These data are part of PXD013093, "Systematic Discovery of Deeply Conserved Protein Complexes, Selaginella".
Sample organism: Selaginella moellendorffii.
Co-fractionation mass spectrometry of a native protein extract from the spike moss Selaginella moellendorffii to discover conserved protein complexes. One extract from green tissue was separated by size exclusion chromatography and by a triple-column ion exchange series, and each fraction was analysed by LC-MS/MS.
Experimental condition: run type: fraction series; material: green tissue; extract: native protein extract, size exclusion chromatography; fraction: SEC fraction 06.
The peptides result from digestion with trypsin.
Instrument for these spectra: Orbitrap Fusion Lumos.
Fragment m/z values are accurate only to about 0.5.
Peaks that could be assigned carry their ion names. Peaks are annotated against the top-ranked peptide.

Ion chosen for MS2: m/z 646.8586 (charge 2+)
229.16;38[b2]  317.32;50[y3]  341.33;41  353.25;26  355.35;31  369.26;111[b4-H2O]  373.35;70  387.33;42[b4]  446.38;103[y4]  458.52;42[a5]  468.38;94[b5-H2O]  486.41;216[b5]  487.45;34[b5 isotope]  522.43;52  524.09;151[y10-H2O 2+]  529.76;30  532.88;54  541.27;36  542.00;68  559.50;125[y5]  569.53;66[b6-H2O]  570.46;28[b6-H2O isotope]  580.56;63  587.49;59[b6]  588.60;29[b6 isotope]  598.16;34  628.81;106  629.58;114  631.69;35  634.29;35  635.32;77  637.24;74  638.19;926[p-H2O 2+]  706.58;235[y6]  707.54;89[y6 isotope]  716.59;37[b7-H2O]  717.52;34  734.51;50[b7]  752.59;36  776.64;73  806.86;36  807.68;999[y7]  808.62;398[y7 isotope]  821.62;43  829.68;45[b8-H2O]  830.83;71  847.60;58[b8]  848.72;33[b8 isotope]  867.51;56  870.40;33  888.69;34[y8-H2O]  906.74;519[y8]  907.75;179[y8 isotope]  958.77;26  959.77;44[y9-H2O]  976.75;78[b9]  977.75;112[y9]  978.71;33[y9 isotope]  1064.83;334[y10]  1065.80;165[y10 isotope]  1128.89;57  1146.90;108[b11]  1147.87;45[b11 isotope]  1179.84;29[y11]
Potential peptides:
1. LDSAVTFLEGLK: 99%
Mods: none
Formula: C59H97N13O19
Matched intensity: 80%
Cleavages seen: 10 of 11
Precursor neutral mass: 1291.703 Da
Residues whose order the peaks leave open: G10-L11